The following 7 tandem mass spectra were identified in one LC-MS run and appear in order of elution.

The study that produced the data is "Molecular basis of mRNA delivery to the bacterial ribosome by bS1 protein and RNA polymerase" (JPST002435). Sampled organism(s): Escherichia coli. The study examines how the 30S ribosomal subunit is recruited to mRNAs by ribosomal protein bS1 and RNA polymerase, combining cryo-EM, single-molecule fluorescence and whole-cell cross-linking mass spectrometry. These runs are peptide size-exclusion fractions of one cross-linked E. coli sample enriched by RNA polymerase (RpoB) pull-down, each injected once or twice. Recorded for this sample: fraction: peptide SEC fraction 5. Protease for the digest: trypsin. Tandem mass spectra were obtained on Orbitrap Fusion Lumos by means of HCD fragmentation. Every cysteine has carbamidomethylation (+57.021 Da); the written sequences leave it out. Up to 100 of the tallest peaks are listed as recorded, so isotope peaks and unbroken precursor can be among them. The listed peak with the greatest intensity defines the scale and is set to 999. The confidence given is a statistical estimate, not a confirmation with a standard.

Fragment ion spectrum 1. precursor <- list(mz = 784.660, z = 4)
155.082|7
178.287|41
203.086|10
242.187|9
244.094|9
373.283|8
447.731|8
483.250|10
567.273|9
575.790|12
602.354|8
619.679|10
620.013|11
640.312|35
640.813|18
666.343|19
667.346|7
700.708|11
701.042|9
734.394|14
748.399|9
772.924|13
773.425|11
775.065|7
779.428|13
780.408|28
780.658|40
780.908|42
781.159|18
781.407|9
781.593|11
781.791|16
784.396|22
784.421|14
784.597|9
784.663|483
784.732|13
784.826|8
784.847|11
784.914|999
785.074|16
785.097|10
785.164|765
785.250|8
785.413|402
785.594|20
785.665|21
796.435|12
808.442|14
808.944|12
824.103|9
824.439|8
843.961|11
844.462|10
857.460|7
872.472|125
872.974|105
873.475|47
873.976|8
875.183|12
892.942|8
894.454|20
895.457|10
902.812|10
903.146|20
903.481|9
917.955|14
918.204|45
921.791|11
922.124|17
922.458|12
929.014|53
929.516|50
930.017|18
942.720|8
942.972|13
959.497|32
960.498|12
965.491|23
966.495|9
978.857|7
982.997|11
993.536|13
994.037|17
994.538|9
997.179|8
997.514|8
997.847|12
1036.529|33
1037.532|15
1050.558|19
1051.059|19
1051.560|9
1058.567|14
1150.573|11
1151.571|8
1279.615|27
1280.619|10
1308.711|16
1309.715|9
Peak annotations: 373.283 y3; 602.354 y6; 796.435 y8; 959.497 y9; 1058.567 y10; 1308.711 y12; 772.924 y14++; 808.442 y15++; 843.961 y16++; 872.472 y17++; 929.014 y18++; 619.679 y18+++; 993.536 y19++; 1050.558 y20++; 700.708 y20+++; 824.103 y24+++; 902.812 y26+++; 203.086 b2; 567.273 b5; 666.343 b6; 779.428 b7; 894.454 b8; 447.731 b8++; 965.491 b9; 483.250 b9++; 1036.529 b10; 1150.573 b11; 575.790 b11++; 1279.615 b12; 640.312 b12++; 982.997 b19++; 921.791 b27+++; 997.179 b29+++; 242.187 y2-H2O; 780.408 precursor-NH3++++; 784.663 precursor++++; 244.094 int(NE); 620.013 y18+++ 13C; 640.813 b12++ 13C; 667.346 b6 13C; 701.042 y20+++ 13C; 773.425 y14++ 13C; 780.658 precursor-NH3++++ 13C; 780.908 precursor-NH3++++ 13C2; 781.159 precursor-NH3++++ 13C3; 808.944 y15++ 13C; 824.439 y24+++ 13C; 844.462 y16++ 13C; 872.974 y17++ 13C; 873.475 y17++ 13C2; 873.976 y17++ 13C3; 895.457 b8 13C; 903.146 y26+++ 13C; 903.481 y26+++ 13C2; 922.124 b27+++ 13C; 922.458 b27+++ 13C2; 929.516 y18++ 13C; 930.017 y18++ 13C2; 960.498 y9 13C; 966.495 b9 13C; 994.037 y19++ 13C; 994.538 y19++ 13C2; 997.514 b29+++ 13C; 997.847 b29+++ 13C2; 1037.532 b10 13C; 1051.059 y20++ 13C; 1051.560 y20++ 13C2; 1151.571 b11 13C; 1280.619 b12 13C; 1309.715 y12 13C
Top hit: AMVQHVIDAANELGAAHVHLVYGHGGDLLK (confident, 99%)
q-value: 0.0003; Organism: Escherichia coli

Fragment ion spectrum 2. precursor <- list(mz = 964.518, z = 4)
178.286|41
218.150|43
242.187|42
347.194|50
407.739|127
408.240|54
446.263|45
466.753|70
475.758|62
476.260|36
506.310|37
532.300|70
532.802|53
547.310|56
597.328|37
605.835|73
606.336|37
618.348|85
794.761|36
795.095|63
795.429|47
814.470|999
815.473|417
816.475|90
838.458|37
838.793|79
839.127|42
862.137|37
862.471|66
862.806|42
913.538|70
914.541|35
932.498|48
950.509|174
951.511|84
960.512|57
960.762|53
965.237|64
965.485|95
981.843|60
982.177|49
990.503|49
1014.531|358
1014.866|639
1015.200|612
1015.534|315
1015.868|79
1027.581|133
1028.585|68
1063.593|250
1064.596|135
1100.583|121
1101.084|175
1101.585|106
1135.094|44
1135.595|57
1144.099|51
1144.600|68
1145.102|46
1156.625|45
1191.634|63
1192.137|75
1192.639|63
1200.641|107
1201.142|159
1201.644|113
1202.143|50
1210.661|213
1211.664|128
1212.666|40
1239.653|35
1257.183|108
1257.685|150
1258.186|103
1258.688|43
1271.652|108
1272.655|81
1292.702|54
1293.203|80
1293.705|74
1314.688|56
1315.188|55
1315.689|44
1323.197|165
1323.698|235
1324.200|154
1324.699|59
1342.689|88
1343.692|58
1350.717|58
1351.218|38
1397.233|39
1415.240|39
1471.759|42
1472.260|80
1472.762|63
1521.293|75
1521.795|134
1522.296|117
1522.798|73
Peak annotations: 218.150 y2; 347.194 y3; 446.263 y4; 547.310 y5; 618.348 y6; 814.470 y8; 407.739 y8++; 913.538 y9; 1027.581 y10; 1156.625 y11; 1271.652 y12; 1342.689 y13; 1323.197 y27++; 506.310 b5; 950.509 b11; 475.758 b11++; 1063.593 b12; 532.300 b12++; 1210.661 b13; 605.835 b13++; 1100.583 b24++; 1144.099 b25++; 1200.641 b26++; 1257.183 b27++; 838.458 b27+++; 1292.702 b28++; 862.137 b28+++; 1471.759 b31++; 1521.293 b32++; 1014.531 b32+++; 1314.688 y27-NH3++; 932.498 b11-H2O; 466.753 b11-H2O++; 1135.094 b25-H2O++; 1191.634 b26-H2O++; 597.328 int(PVATVE); 408.240 y8++ 13C; 476.260 b11++ 13C; 532.802 b12++ 13C; 606.336 b13++ 13C; 815.473 y8 13C; 816.475 y8 13C2; 838.793 b27+++ 13C; 839.127 b27+++ 13C2; 862.471 b28+++ 13C; 862.806 b28+++ 13C2; 914.541 y9 13C; 951.511 b11 13C; 1014.866 b32+++ 13C; 1015.200 b32+++ 13C2; 1015.534 b32+++ 13C3; 1028.585 y10 13C; 1064.596 b12 13C; 1101.084 b24++ 13C; 1101.585 b24++ 13C2; 1135.595 b25-H2O++ 13C; 1144.600 b25++ 13C; 1145.102 b25++ 13C2; 1192.137 b26-H2O++ 13C; 1192.639 b26-H2O++ 13C2; 1201.142 b26++ 13C; 1201.644 b26++ 13C2; 1202.143 b26++ 13C3; 1211.664 b13 13C; 1212.666 b13 13C2; 1257.685 b27++ 13C; 1258.186 b27++ 13C2; 1258.688 b27++ 13C3; 1272.655 y12 13C; 1293.203 b28++ 13C; 1293.705 b28++ 13C2; 1315.188 y27-NH3++ 13C; 1315.689 y27-NH3++ 13C2; 1323.698 y27++ 13C; 1324.200 y27++ 13C2; 1324.699 y27++ 13C3; 1343.692 y13 13C; 1472.260 b31++ 13C; 1472.762 b31++ 13C2; 1521.795 b32++ 13C; 1522.296 b32++ 13C2; 1522.798 b32++ 13C3
Top hit: AIAHLGGSATAIFPAGGATGEHLVSLLADENVPVATVEAK (confident, 99%)
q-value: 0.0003; Organism: Escherichia coli

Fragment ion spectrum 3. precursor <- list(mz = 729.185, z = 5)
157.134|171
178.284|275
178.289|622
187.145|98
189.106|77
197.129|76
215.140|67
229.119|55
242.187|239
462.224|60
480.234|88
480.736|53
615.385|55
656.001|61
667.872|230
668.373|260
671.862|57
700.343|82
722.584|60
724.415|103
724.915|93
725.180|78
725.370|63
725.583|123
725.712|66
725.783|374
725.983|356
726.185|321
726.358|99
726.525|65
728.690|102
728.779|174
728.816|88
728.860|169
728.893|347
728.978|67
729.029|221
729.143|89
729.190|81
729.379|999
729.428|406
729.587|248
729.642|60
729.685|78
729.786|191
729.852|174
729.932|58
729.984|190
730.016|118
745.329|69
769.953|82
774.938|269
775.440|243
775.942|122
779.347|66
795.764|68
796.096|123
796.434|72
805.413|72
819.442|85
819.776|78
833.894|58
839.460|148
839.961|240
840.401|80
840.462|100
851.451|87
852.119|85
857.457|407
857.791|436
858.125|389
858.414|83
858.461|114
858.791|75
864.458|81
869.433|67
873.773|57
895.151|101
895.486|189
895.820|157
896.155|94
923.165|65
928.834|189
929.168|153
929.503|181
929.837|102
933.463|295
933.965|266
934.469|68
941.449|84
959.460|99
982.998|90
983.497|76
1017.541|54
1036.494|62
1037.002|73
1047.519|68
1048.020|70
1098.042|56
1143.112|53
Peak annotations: 615.385 y5; 667.872 y11++; 724.415 y12++; 774.938 y13++; 839.460 y14++; 1017.541 y17++; 795.764 y20+++; 819.442 y21+++; 857.457 y22+++; 895.151 y23+++; 928.834 y24+++; 745.329 b7; 858.414 b8; 959.460 b9; 480.234 b9++; 869.433 b16++; 933.463 b17++; 982.998 b18++; 1047.519 b19++; 1098.042 b20++; 840.401 b8-H2O; 941.449 b9-H2O; 725.583 precursor-H2O^5; 725.783 precursor-NH3^5; 480.736 b9++ 13C; 668.373 y11++ 13C; 724.915 y12++ 13C; 725.983 precursor-NH3^5 13C; 726.185 precursor-NH3^5 13C2; 775.440 y13++ 13C; 775.942 y13++ 13C2; 796.096 y20+++ 13C; 796.434 y20+++ 13C2; 819.776 y21+++ 13C; 839.961 y14++ 13C; 840.462 y14++ 13C2; 857.791 y22+++ 13C; 858.125 y22+++ 13C2; 858.461 y22+++ 13C3; 895.486 y23+++ 13C; 895.820 y23+++ 13C2; 896.155 y23+++ 13C3; 929.168 y24+++ 13C; 929.503 y24+++ 13C2; 929.837 y24+++ 13C3; 933.965 b17++ 13C; 934.469 b17++ 13C2; 983.497 b18++ 13C; 1048.020 b19++ 13C
Top hit: GNYHSVSITINATHIEQVETLYEELGKIDIVR (confident, 99%)
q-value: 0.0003; Organism: Escherichia coli

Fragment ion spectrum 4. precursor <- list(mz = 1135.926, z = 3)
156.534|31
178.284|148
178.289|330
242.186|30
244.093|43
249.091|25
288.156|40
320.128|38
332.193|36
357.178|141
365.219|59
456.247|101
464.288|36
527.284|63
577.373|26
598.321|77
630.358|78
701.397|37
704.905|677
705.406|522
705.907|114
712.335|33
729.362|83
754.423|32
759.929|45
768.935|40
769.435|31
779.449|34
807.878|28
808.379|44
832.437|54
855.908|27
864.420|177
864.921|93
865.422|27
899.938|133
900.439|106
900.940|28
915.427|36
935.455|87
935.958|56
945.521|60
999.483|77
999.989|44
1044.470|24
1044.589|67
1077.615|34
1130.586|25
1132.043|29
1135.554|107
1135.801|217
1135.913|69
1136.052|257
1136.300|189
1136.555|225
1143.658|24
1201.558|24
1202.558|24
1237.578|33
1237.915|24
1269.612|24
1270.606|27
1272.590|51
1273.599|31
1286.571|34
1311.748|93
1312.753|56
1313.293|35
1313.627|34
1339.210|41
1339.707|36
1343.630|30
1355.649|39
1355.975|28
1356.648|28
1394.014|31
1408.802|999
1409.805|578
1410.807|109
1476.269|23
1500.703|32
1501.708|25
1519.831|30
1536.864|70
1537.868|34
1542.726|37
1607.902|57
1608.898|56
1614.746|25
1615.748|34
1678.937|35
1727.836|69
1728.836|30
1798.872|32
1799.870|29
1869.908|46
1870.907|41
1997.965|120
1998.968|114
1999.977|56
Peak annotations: 332.193 y4; 630.358 y7; 701.397 y8; 832.437 y9; 945.521 y10; 1044.589 y11; 1143.658 y12; 1311.748 y14; 1408.802 y15; 704.905 y15++; 1536.864 y16; 768.935 y16++; 1607.902 y17; 1678.937 y18; 1339.210 y27++; 244.093 b2; 357.178 b3; 456.247 b4; 527.284 b5; 598.321 b6; 729.362 b7; 915.427 b9; 1044.470 b10; 1286.571 b12; 1500.703 b14; 1614.746 b15; 1727.836 b16; 1798.872 b17; 1869.908 b18; 1997.965 b19; 1519.831 y16-NH3; 712.335 b7-NH3; 365.219 int(PPAV); 464.288 int(PPAVV); 577.373 int(PPAVVL); 705.406 y15++ 13C; 705.907 y15++ 13C2; 769.435 y16++ 13C; 1312.753 y14 13C; 1339.707 y27++ 13C; 1409.805 y15 13C; 1410.807 y15 13C2; 1501.708 b14 13C; 1537.868 y16 13C; 1608.898 y17 13C; 1615.748 b15 13C; 1728.836 b16 13C; 1799.870 b17 13C; 1870.907 b18 13C; 1998.968 b19 13C; 1999.977 b19 13C2
Top hit: NELVAAMGEENQTLNLAAQPPAVVLMAGLQGAGK (confident, 99%)
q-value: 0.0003; Organism: Escherichia coli

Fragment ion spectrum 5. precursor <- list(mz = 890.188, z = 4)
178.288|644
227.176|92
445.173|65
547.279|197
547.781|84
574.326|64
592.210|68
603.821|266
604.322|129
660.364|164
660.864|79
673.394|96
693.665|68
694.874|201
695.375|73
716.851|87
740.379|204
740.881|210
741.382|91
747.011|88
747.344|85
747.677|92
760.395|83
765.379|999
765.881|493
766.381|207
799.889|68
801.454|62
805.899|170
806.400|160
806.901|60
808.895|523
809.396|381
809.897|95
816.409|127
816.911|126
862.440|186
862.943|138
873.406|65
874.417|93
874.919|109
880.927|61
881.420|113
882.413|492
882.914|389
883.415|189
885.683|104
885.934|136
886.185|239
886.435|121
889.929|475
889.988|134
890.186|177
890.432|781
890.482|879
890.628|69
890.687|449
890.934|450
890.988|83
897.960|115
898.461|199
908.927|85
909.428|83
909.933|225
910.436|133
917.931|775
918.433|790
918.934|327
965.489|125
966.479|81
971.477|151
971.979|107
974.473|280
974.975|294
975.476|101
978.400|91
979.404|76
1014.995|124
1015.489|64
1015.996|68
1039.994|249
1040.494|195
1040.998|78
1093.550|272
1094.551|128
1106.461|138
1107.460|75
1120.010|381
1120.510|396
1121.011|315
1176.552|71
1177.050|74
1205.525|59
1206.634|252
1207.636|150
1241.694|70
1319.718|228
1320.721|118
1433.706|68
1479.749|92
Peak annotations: 660.364 y5; 716.851 y13++; 765.379 y14++; 808.895 y15++; 882.413 y16++; 917.931 y17++; 974.473 y18++; 1039.994 y19++; 693.665 y19+++; 1120.010 y20++; 747.011 y20+++; 1176.552 y21++; 965.489 b8; 1093.550 b9; 1206.634 b10; 603.821 b10++; 1319.718 b11; 1479.749 b12; 740.379 b12++; 805.899 b13++; 897.960 b15++; 971.477 b16++; 1014.995 b17++; 799.889 y15-H2O++; 873.406 y16-H2O++; 908.927 y17-H2O++; 885.683 precursor-H2O++++; 885.934 precursor-NH3++++; 890.186 precursor++++; 227.176 int(LL); 604.322 b10++ 13C; 740.881 b12++ 13C; 741.382 b12++ 13C2; 747.344 y20+++ 13C; 747.677 y20+++ 13C2; 765.881 y14++ 13C; 766.381 y14++ 13C2; 806.400 b13++ 13C; 806.901 b13++ 13C2; 809.396 y15++ 13C; 809.897 y15++ 13C2; 882.914 y16++ 13C; 883.415 y16++ 13C2; 886.185 precursor-NH3++++ 13C; 886.435 precursor-NH3++++ 13C2; 898.461 b15++ 13C; 909.428 y17-H2O++ 13C; 918.433 y17++ 13C; 918.934 y17++ 13C2; 971.979 b16++ 13C; 974.975 y18++ 13C; 975.476 y18++ 13C2; 1015.489 b17++ 13C; 1015.996 b17++ 13C2; 1040.494 y19++ 13C; 1040.998 y19++ 13C2; 1094.551 b9 13C; 1120.510 y20++ 13C; 1121.011 y20++ 13C2; 1177.050 y21++ 13C; 1207.636 b10 13C; 1320.721 b11 13C
Top hit: DMIQNHLLQILCMIAM(+15.99)SPPSDLSADSIRDEK (confident, 98%)
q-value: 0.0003; Organism: Escherichia coli

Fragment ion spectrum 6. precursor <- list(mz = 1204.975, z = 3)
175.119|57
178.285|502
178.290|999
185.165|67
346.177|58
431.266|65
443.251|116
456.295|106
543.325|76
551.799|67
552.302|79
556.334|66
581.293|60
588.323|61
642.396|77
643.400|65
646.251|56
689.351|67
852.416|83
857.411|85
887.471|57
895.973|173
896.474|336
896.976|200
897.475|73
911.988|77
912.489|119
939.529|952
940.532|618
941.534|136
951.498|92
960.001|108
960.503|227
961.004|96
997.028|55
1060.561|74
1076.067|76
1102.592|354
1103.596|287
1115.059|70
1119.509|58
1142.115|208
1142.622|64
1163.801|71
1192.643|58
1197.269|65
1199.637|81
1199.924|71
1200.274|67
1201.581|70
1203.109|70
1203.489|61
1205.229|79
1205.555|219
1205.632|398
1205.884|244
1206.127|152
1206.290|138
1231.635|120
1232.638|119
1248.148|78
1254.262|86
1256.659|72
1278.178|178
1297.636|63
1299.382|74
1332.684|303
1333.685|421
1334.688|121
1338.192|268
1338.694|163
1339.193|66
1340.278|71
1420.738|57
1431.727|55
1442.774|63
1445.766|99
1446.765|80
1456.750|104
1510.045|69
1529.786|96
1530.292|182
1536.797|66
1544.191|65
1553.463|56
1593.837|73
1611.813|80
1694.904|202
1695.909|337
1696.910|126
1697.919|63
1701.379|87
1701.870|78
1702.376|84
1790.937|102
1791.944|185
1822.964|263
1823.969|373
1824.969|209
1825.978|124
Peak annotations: 175.119 y1; 456.295 y4; 543.325 y5; 642.396 y6; 939.529 y9; 1102.592 y10; 551.799 y10++; 1231.635 y11; 1332.684 y12; 1445.766 y13; 1790.937 y16; 895.973 y16++; 960.001 y17++; 443.251 b4; 556.334 b5; 1060.561 b9; 1694.904 b15; 1822.964 b16; 911.988 b16++; 960.503 b17++; 951.498 b17-H2O++; 185.165 a2; 346.177 int(PTF); 581.293 int(PAEVSP); 689.351 int(PTFITE); 552.302 y10++ 13C; 643.400 y6 13C; 896.474 y16++ 13C; 896.976 y16++ 13C2; 897.475 y16++ 13C3; 912.489 b16++ 13C; 940.532 y9 13C; 941.534 y9 13C2; 961.004 b17++ 13C; 1103.596 y10 13C; 1232.638 y11 13C; 1333.685 y12 13C; 1334.688 y12 13C2; 1446.765 y13 13C; 1695.909 b15 13C; 1696.910 b15 13C2; 1697.919 b15 13C3; 1791.944 y16 13C; 1823.969 b16 13C; 1824.969 b16 13C2; 1825.978 b16 13C3
Top hit: IVTEIFEEVAEAHLIQPTFITEYPAEVSPLAR (confident, 99%)
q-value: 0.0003; Organism: Escherichia coli

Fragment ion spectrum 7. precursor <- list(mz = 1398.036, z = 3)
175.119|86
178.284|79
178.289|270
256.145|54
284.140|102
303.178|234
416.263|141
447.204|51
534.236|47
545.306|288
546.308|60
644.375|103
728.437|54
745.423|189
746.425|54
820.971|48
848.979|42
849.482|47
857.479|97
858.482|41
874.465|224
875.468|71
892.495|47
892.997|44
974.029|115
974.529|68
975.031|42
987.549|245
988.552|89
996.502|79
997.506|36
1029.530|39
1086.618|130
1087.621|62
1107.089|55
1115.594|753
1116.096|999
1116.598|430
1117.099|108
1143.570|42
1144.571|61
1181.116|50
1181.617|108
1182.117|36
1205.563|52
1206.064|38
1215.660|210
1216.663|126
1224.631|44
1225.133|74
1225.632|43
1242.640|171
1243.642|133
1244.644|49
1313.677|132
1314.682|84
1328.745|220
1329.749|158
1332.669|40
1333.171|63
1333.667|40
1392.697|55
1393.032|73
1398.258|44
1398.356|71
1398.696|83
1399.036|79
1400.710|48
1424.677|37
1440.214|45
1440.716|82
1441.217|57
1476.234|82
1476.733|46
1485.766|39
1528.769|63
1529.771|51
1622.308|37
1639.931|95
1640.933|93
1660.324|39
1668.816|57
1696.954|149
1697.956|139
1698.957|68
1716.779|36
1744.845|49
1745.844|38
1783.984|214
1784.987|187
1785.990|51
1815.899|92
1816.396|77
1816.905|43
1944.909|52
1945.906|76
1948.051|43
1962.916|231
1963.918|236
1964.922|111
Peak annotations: 175.119 y1; 303.178 y2; 416.263 y3; 545.306 y4; 644.375 y5; 745.423 y6; 874.465 y7; 987.549 y8; 1086.618 y9; 1215.660 y10; 1328.745 y11; 1639.931 y14; 1696.954 y15; 848.979 y15++; 1783.984 y16; 892.495 y16++; 974.029 y17++; 1115.594 y19++; 1181.116 y20++; 1224.631 y21++; 1332.669 y23++; 1440.214 y25++; 728.437 b7; 857.479 b8; 1029.530 b10; 1143.570 b11; 1242.640 b12; 1313.677 b13; 1400.710 b14; 1528.769 b15; 1744.845 b17; 1962.916 b19; 1107.089 y19-NH3++; 1815.899 y33-H2O++; 1944.909 b19-H2O; 1945.906 b19-NH3; 256.145 int(PW-CO); 284.140 int(PW); 447.204 int(PWY); 534.236 int(PWYS); 546.308 y4 13C; 746.425 y6 13C; 849.482 y15++ 13C; 858.482 b8 13C; 875.468 y7 13C; 892.997 y16++ 13C; 974.529 y17++ 13C; 975.031 y17++ 13C2; 988.552 y8 13C; 1087.621 y9 13C; 1116.096 y19++ 13C; 1116.598 y19++ 13C2; 1117.099 y19++ 13C3; 1181.617 y20++ 13C; 1182.117 y20++ 13C2; 1216.663 y10 13C; 1225.133 y21++ 13C; 1225.632 y21++ 13C2; 1243.642 b12 13C; 1244.644 b12 13C2; 1314.682 b13 13C; 1329.749 y11 13C; 1333.171 y23++ 13C; 1333.667 y23++ 13C2; 1440.716 y25++ 13C; 1441.217 y25++ 13C2; 1529.771 b15 13C; 1640.933 y14 13C; 1697.956 y15 13C; 1698.957 y15 13C2; 1745.844 b17 13C; 1784.987 y16 13C; 1785.990 y16 13C2; 1816.396 y33-H2O++ 13C; 1816.905 y33-H2O++ 13C2; 1963.918 b19 13C; 1964.922 b19 13C2
Top hit: FVPLSALEGDNVASQSESMPWYSGPTLLEVLETVEIQR (confident, 99%)
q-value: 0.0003; Organism: Escherichia coli